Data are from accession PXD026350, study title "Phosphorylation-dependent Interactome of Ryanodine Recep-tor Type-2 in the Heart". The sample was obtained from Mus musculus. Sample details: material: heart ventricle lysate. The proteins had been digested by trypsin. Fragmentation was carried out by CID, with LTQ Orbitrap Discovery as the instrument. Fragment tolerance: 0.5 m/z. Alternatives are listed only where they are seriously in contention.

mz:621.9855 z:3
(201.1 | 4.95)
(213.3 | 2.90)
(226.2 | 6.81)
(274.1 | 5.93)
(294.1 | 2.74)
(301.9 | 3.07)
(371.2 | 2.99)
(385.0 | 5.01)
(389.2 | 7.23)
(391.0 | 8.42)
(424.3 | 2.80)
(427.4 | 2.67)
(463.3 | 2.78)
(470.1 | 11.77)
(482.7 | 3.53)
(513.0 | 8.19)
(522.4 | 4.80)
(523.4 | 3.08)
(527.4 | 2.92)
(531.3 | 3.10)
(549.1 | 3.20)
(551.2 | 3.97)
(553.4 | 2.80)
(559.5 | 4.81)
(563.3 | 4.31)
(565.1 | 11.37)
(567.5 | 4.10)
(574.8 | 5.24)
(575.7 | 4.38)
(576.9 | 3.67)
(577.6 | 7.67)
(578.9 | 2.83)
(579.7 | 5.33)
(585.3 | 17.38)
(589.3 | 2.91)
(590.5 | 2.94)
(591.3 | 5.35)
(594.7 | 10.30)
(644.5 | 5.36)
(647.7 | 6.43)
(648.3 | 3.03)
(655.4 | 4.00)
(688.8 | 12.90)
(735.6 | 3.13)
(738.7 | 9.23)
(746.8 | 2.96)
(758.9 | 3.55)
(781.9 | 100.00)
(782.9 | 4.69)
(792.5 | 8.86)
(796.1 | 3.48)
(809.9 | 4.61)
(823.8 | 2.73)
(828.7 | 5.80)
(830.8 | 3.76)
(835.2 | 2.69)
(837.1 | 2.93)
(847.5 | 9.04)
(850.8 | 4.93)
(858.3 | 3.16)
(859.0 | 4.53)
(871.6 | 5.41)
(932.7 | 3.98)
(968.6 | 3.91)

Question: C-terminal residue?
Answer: Arginine, written R.

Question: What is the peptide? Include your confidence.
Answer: (+57.02)-IMSVIREWGSGSDTLR
Certainty: 0.85
Other contenders: anything else - 0.15

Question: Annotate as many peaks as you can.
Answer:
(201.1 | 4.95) unassigned
(213.3 | 2.90) unassigned
(226.2 | 6.81) unassigned
(274.1 | 5.93) unassigned
(294.1 | 2.74) unassigned
(301.9 | 3.07) unassigned
(371.2 | 2.99) unassigned
(385.0 | 5.01) unassigned
(389.2 | 7.23) unassigned
(391.0 | 8.42) unassigned
(424.3 | 2.80) unassigned
(427.4 | 2.67) unassigned
(463.3 | 2.78) unassigned
(470.1 | 11.77) b4-H2O
(482.7 | 3.53) unassigned
(513.0 | 8.19) unassigned
(522.4 | 4.80) unassigned
(523.4 | 3.08) unassigned
(527.4 | 2.92) unassigned
(531.3 | 3.10) unassigned
(549.1 | 3.20) unassigned
(551.2 | 3.97) unassigned
(553.4 | 2.80) unassigned
(559.5 | 4.81) unassigned
(563.3 | 4.31) unassigned
(565.1 | 11.37) b9²⁺
(567.5 | 4.10) unassigned
(574.8 | 5.24) unassigned
(575.7 | 4.38) unassigned
(576.9 | 3.67) unassigned
(577.6 | 7.67) unassigned
(578.9 | 2.83) unassigned
(579.7 | 5.33) unassigned
(585.3 | 17.38) unassigned
(589.3 | 2.91) unassigned
(590.5 | 2.94) unassigned
(591.3 | 5.35) y5
(594.7 | 10.30) unassigned
(644.5 | 5.36) unassigned
(647.7 | 6.43) unassigned
(648.3 | 3.03) y6
(655.4 | 4.00) unassigned
(688.8 | 12.90) y12²⁺
(735.6 | 3.13) unassigned
(738.7 | 9.23) y13²⁺ or b13²⁺
(746.8 | 2.96) unassigned
(758.9 | 3.55) unassigned
(781.9 | 100.00) y14²⁺
(782.9 | 4.69) unassigned
(792.5 | 8.86) y8
(796.1 | 3.48) unassigned
(809.9 | 4.61) unassigned
(823.8 | 2.73) unassigned
(828.7 | 5.80) unassigned
(830.8 | 3.76) unassigned
(835.2 | 2.69) unassigned
(837.1 | 2.93) unassigned
(847.5 | 9.04) y15²⁺
(850.8 | 4.93) unassigned
(858.3 | 3.16) unassigned
(859.0 | 4.53) unassigned
(871.6 | 5.41) unassigned
(932.7 | 3.98) unassigned
(968.6 | 3.91) unassigned

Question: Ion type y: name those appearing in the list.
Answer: y5, y6, y8, y12, y14 and y15.